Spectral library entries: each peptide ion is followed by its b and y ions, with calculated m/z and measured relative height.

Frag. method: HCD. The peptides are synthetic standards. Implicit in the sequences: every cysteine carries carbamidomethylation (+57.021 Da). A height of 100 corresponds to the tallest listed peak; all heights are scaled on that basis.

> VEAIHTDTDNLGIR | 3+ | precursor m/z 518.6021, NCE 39
175.12, 80 = y1
229.12, 59 = b2
229.66, 1 = y4^2
275.65, 1 = b5^2
288.20, 13 = y2
300.16, 15 = b3
345.22, 100 = y3
413.24, 1 = b4
434.21, 2 = b8^2
452.23, 3 = y8^2
458.31, 36 = y4
550.30, 6 = b5
571.28, 56 = y10^2
572.35, 80 = y5
627.83, 2 = y11^2
651.35, 2 = b6
663.34, 3 = y12^2
687.38, 15 = y6
727.87, 3 = y13^2
766.37, 3 = b7
788.43, 47 = y7
903.45, 51 = y8
982.45, 4 = b9
1004.50, 97 = y9
1096.49, 4 = b10
1141.56, 25 = y10
1254.64, 1 = y11

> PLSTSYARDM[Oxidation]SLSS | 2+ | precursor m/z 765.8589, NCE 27
106.05, 2 = y1
193.08, 22 = y2
211.14, 87 = b2
298.18, 43 = b3
306.17, 4 = y3
393.20, 3 = y4
399.22, 13 = b4
486.26, 9 = b5
496.25, 2 = b9^2
540.23, 3 = y5
569.76, 15 = b10^2
613.28, 58 = b11^2
649.32, 5 = b6
669.82, 46 = b12^2
713.34, 51 = b13^2
717.33, 4 = y13^2
720.36, 3 = b7
811.36, 13 = y7
876.46, 8 = b8
882.40, 26 = y8
991.48, 7 = b9
1045.46, 28 = y9
1132.49, 34 = y10
1138.52, 10 = b10
1225.55, 8 = b11
1233.54, 28 = y11
1320.57, 100 = y12
1338.64, 9 = b12
1433.66, 15 = y13

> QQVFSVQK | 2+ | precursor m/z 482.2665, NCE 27
147.11, 22 = y1
257.12, 13 = b2
275.17, 20 = y2
304.67, 3 = y5^2
354.21, 7 = y6^2
356.19, 4 = b3
374.24, 14 = y3
461.27, 78 = y4
503.26, 1 = b4
608.34, 100 = y5
707.41, 67 = y6
817.42, 3 = b7
835.47, 4 = y7

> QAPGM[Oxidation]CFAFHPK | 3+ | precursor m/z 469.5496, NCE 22
147.11, 1 = y1
191.12, 1 = y3^2
200.10, 9 = b2
244.17, 14 = y2
264.65, 1 = y4^2
300.17, 3 = y5^2
354.18, 1 = b4
373.70, 1 = y6^2
381.22, 3 = y3
453.72, 8 = y7^2
501.21, 1 = b5
527.24, 1 = y8^2
528.29, 18 = y4
555.75, 14 = y9^2
599.33, 33 = y5
604.27, 100 = y10^2
639.79, 4 = y11^2
661.24, 6 = b6
746.40, 8 = y6
906.43, 4 = y7

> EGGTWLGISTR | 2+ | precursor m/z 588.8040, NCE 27
175.12, 2 = y1
187.07, 2 = b2
244.09, 2 = b3
276.17, 3 = y2
323.70, 1 = y6^2
345.14, 5 = b4
363.20, 28 = y3
416.74, 2 = y7^2
467.26, 1 = y8^2
476.28, 8 = y4
524.28, 1 = y10^2
531.22, 3 = b5
533.30, 100 = y5
644.30, 3 = b6
646.39, 47 = y6
701.33, 1 = b7
814.41, 1 = b8
832.47, 20 = y7
933.52, 2 = y8
990.54, 3 = y9
1047.56, 1 = y10

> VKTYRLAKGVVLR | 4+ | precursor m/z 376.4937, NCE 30
175.12, 33 = y1
194.14, 3 = y3^2
228.17, 5 = b2
243.67, 2 = y4^2
272.18, 1 = y5^2
288.20, 45 = y2
324.70, 1 = b5^2
329.22, 1 = b3
336.23, 7 = y6^2
339.88, 1 = b9^3
371.75, 2 = y7^2
372.90, 1 = b10^3
381.24, 1 = b6^2
387.27, 85 = y3
392.25, 3 = y10^3
416.76, 1 = b7^2
425.93, 64 = y11^3
428.29, 1 = y8^2
468.63, 47 = y12^3
480.80, 11 = b8^2
486.34, 16 = y4
506.34, 7 = y9^2
509.31, 10 = b9^2
543.36, 75 = y5
558.85, 2 = b10^2
587.87, 41 = y10^2
608.38, 1 = b11^2
638.40, 100 = y11^2
648.38, 1 = b5
671.46, 8 = y6
742.49, 3 = y7
761.47, 1 = b6
832.50, 1 = b7
855.58, 2 = y8
1017.62, 1 = b9

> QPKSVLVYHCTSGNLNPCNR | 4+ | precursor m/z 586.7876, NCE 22
273.63, 29 = y4^2
330.65, 6 = y5^2
449.19, 3 = y3
524.59, 4 = b14^3
546.25, 100 = y4
562.29, 4 = b15^3
660.29, 14 = y5
700.85, 3 = b12^2
729.36, 6 = b13^2
739.36, 2 = y19^3
786.39, 45 = b14^2
842.93, 18 = b15^2
899.95, 4 = b16^2

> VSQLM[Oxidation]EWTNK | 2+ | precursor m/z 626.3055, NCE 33
147.11, 26 = y1
187.11, 34 = b2
261.16, 56 = y2
315.17, 26 = b3
339.17, 4 = y5^2
362.20, 75 = y3
412.68, 8 = y6^2
428.25, 10 = b4
469.23, 9 = y7^2
533.26, 7 = y8^2
548.28, 67 = y4
575.29, 4 = b5
576.77, 12 = y9^2
677.33, 64 = y5
704.33, 6 = b6
824.36, 100 = y6
890.41, 2 = b7
937.44, 99 = y7
1065.50, 22 = y8
1152.54, 35 = y9

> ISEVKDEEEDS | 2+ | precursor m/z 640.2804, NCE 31
106.05, 1 = y1
201.12, 74 = b2
221.08, 100 = y2
330.17, 29 = b3
350.12, 8 = y3
429.23, 15 = b4
465.72, 3 = b8^2
479.16, 2 = y4
530.25, 3 = b9^2
557.33, 4 = b5
587.76, 8 = b10^2
608.20, 1 = y5
672.36, 10 = b6
723.23, 2 = y6
801.40, 12 = b7
851.33, 42 = y7
930.44, 28 = b8
950.39, 34 = y8
1059.48, 26 = b9
1079.44, 44 = y9
1166.47, 78 = y10
1174.51, 13 = b10

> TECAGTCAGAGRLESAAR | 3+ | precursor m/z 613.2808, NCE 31
175.12, 5 = y1
231.10, 24 = b2
391.13, 7 = b3
404.23, 4 = y4
430.24, 3 = y8^2
494.27, 8 = y10^2
529.79, 9 = y11^2
609.80, 17 = y12^2
660.33, 13 = y13^2
688.84, 78 = y14^2
724.36, 55 = y15^2
804.37, 100 = y16^2
868.89, 4 = y17^2

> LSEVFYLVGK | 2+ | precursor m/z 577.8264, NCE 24
147.11, 16 = y1
201.12, 100 = b2
204.13, 38 = y2
303.20, 16 = y3
330.17, 37 = b3
363.71, 7 = y6^2
416.29, 14 = y4
429.23, 26 = b4
477.77, 8 = y8^2
521.28, 12 = y9^2
576.30, 11 = b5
579.35, 38 = y5
726.42, 94 = y6
825.49, 56 = y7
852.45, 7 = b7
951.52, 8 = b8
954.53, 72 = y8
1041.56, 51 = y9

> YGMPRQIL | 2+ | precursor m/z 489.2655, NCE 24
132.10, 12 = y1
221.09, 26 = b2
245.19, 4 = y2
313.70, 5 = y5^2
352.13, 12 = b3
367.18, 7 = b6^2
379.22, 16 = y6^2
423.72, 17 = b7^2
529.35, 2 = y4
626.40, 100 = y5
733.35, 13 = b6
757.44, 14 = y6
814.46, 30 = y7
846.43, 18 = b7

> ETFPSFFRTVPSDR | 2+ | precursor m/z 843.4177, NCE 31
175.12, 100 = y1
231.10, 10 = b2
290.15, 2 = y2
377.18, 1 = y3
378.17, 2 = b3
474.23, 26 = y4
489.26, 2 = y8^2
562.80, 2 = y9^2
573.30, 7 = y5
606.31, 1 = y10^2
654.84, 16 = y11^2
655.33, 12 = b11^2
674.35, 12 = y6
698.85, 1 = b12^2
728.37, 9 = y12^2
778.90, 43 = y13^2
856.39, 1 = b7
1012.49, 3 = b8
1113.54, 2 = b9
1212.60, 10 = b10
1309.66, 1 = b11
1511.72, 41 = b13

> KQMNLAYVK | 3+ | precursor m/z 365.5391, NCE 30
147.11, 100 = y1
205.13, 3 = y3^2
246.18, 62 = y2
251.63, 2 = b4^2
257.16, 11 = b2
388.20, 24 = b3
409.24, 74 = y3
480.28, 57 = y4
502.24, 35 = b4
593.37, 5 = y5
615.33, 25 = b5